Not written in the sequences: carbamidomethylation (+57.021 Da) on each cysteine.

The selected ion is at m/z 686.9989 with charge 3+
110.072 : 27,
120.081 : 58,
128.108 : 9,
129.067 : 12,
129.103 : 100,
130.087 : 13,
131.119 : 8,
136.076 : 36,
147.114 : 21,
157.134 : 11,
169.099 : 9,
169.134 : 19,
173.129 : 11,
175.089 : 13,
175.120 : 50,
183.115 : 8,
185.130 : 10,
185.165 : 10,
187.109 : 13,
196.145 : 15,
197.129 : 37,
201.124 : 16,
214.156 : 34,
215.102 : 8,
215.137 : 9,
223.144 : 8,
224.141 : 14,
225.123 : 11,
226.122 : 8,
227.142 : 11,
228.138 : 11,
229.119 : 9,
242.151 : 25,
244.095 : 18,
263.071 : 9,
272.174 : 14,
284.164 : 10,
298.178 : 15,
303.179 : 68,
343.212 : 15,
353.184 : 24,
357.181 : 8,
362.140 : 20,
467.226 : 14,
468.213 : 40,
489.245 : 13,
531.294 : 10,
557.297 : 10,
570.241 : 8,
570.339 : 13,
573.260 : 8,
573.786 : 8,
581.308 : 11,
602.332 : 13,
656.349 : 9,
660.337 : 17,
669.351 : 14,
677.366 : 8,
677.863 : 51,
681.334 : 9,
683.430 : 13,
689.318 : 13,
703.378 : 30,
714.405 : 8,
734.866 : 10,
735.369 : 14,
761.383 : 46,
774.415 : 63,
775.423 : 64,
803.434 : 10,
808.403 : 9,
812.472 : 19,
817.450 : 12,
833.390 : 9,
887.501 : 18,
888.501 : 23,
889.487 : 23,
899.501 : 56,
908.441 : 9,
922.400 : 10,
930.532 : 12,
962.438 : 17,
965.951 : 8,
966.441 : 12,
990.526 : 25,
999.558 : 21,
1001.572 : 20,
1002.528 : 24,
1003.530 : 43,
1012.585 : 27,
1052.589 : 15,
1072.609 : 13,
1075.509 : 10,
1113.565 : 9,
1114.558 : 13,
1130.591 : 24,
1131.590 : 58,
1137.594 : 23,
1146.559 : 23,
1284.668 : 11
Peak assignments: 120.081 -> imm F, 175.120 -> y1, 226.122 -> b2-18, 531.294 -> y4, 573.260 -> b5, 660.337 -> y5, 681.334 -> precursor-17(3+), 734.866 -> y11-18(2+), 735.369 -> y11-17(2+), 761.383 -> y6, 808.403 -> y12(2+), 889.487 -> y7, 908.441 -> y14(2+), 922.400 -> b7, 965.951 -> y15(2+), 990.526 -> y8, 1137.594 -> y9, 1284.668 -> y10
Candidates:
#1 KDAEEW[Oxidation]FFTKTEELNR	90%
Mods: oxidation on W6
Precursor mass error: +2.6 ppm
Matched intensity: 18%
Cleavages seen: 12 of 15
Protein: Keratin, type I cytoskeletal 14 (KRT14, P02533)
Position in protein: 300-315
Organism: Homo sapiens
Neutral mass: 2057.975 Da

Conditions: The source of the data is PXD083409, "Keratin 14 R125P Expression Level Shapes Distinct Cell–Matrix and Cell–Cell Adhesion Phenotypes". The sample derives from Homo sapiens. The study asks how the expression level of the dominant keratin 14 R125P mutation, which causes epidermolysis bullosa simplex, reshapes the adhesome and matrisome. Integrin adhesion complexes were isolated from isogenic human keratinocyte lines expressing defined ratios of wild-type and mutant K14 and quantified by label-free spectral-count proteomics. Experimental condition: material: integrin adhesion complexes from keratinocytes; time: 72 h culture; extract: DTBP-crosslinked integrin adhesion complex isolation, in-gel trypsin digestion. Digestion of the proteins employed trypsin. Acquired on Q Exactive HF.